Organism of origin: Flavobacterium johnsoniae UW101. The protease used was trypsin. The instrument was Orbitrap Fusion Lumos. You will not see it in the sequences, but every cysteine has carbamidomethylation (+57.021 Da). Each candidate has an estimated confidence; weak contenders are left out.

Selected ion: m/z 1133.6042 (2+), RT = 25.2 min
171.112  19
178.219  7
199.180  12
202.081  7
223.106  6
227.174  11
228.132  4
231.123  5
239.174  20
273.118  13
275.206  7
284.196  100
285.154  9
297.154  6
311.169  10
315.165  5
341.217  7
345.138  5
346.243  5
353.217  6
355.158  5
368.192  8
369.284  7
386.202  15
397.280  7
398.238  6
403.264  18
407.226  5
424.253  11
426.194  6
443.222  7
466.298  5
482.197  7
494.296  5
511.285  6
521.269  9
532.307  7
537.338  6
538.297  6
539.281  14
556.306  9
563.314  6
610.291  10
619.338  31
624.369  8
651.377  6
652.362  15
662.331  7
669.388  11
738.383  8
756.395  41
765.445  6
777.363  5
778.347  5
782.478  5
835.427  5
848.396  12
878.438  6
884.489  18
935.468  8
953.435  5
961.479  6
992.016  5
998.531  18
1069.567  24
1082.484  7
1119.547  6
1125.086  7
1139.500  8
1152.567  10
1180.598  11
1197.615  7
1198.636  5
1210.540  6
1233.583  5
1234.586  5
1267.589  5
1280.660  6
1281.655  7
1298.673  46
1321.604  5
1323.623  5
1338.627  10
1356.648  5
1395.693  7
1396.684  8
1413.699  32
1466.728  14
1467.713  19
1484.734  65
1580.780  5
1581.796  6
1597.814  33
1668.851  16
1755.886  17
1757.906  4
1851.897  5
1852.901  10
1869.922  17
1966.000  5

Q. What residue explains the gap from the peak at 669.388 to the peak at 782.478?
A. That is a gap of 113.090, so it matches leucine or isoleucine (L/I) (residue mass 113.084).

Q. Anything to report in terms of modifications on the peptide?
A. No modification to report.

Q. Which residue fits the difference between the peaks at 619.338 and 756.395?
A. The spacing of 137.057 matches histidine (H), whose residue mass is 137.059.

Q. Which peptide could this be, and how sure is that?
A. GLLINSAIADTQANKHSEGAKK, probability 99%

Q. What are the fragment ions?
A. 275.206 is y2; 346.243 is y3; 403.264 is y4; 532.307 is y5; 619.338 is y6; 756.395 is y7; 884.489 is y8; 998.531 is y9; 1069.567 is y10; 1197.615 is y11; 1298.673 is y12; 1413.699 is y13; 1484.734 is y14; 1597.814 is y15; 1668.851 is y16; 1755.886 is y17; 1869.922 is y18; 935.468 is y18++; 992.016 is y19++; 171.112 is b2; 284.196 is b3; 397.280 is b4; 669.388 is b7; 782.478 is b8; 738.383 is y7-H2O; 1280.660 is y12-H2O; 1281.655 is y12-NH3; 1395.693 is y13-H2O; 1396.684 is y13-NH3; 1466.728 is y14-H2O; 1467.713 is y14-NH3; 1580.780 is y15-NH3; 1852.901 is y18-NH3; 1966.000 is y19-NH3; 494.296 is b5-NH3; 651.377 is b7-H2O; 652.362 is b7-NH3; 765.445 is b8-NH3; 369.284 is a4; 1125.086 is precursor-NH3++; 199.180 is internal-LL-CO; 202.081 is internal-NS; 227.174 is internal-LL; 228.132 is internal-IN; 273.118 is internal-NSA; 297.154 is internal-INS-H2O; 315.165 is internal-INS; 341.217 is internal-LIN; 345.138 is internal-DTQ; 386.202 is internal-INSA; 1581.796 is y15-NH3 M+1

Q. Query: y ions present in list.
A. y2, y3, y4, y5, y6, y7, y8, y9, y10, y11, y12, y13, y14, y15, y16, y17, y18 and y19.